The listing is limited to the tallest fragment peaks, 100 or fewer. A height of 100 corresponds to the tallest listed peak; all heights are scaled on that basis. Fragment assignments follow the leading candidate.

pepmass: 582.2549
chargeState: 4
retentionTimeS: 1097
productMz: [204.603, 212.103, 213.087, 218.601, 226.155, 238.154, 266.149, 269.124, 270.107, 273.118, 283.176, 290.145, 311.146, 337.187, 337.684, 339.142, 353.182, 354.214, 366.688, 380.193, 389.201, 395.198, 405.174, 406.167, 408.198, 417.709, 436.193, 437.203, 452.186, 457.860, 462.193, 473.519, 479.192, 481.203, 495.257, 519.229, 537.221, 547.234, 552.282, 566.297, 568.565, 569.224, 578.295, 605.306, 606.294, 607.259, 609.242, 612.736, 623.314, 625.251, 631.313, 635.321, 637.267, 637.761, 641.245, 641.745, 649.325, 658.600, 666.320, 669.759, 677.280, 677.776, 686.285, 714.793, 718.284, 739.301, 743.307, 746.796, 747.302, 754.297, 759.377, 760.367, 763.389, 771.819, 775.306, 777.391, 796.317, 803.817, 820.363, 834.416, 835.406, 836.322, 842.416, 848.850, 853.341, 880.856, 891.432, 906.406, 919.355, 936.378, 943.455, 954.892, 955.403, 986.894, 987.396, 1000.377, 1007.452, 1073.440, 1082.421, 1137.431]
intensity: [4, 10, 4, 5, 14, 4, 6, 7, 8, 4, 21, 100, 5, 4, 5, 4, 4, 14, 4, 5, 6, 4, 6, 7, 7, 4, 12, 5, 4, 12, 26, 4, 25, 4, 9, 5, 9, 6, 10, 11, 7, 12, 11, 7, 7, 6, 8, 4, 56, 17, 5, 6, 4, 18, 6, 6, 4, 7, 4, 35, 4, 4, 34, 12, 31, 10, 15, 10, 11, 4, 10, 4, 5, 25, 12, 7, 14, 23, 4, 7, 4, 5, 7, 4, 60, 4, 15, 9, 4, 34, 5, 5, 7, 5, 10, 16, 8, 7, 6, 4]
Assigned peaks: 290.145 is y2; 405.174 is y3; 462.193 is y4; 625.251 is y5; 739.301 is y6; 796.317 is y7; 853.341 is y8; 1000.377 is y9; 1137.431 is y10; 569.224 is y10^2+; 612.736 is y11^2+; 641.245 is y12^2+; 669.759 is y13^2+; 718.284 is y14^2+; 479.192 is y14^3+; 746.796 is y15^2+; 775.306 is y16^2+; 803.817 is y17^2+; 568.565 is y18^3+; 880.856 is y19^2+; 986.894 is y21^2+; 354.214 is b3; 566.297 is b5; 623.314 is b6; 777.391 is b8; 389.201 is b8^2+; 834.416 is b9; 417.709 is b9^2+; 891.432 is b10; 273.118 is y2-NH3; 836.322 is y8-NH3; 936.378 is y9-CH4SO; 1073.440 is y10-CH4SO; 537.221 is y10-CH4SO^2+; 637.761 is y13-CH4SO^2+; 686.285 is y14-CH4SO^2+; 714.793 is y15-CH4SO^2+; 743.307 is y16-CH4SO^2+; 771.819 is y17-CH4SO^2+; 848.850 is y19-CH4SO^2+; 954.892 is y21-CH4SO^2+; 337.187 is b3-NH3; 605.306 is b6-H2O; 606.294 is b6-NH3; 759.377 is b8-H2O; 760.367 is b8-NH3; 380.193 is b8-H2O^2+; 212.103 is int GPG; 213.087 is int PD; 226.155 is int PK; 269.124 is int GPGG; 270.107 is int PDG; 339.142 is int GGSH; 436.193 is int PGGSH; 481.203 is int PDGPGG; 495.257 is int PKPDG; 641.745 is y12^2+ M+1; 747.302 is y15^2+ M+1; 987.396 is y21^2+ M+1
Proposed peptide: [Carbamidomethyl]-APKPDGPGGGPGGSHM[Oxidation]GGNYGDDR
Confidence: 70%
Other possibilities: anything else (30%)

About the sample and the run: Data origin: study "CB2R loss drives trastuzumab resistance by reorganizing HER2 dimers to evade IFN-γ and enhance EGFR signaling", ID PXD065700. Species of origin: Homo sapiens. Experimental condition: strain: HEK293T; material: cells; genotype: wild type. The proteins underwent trypsin digestion. Instrument and fragmentation method: Q Exactive, HCD.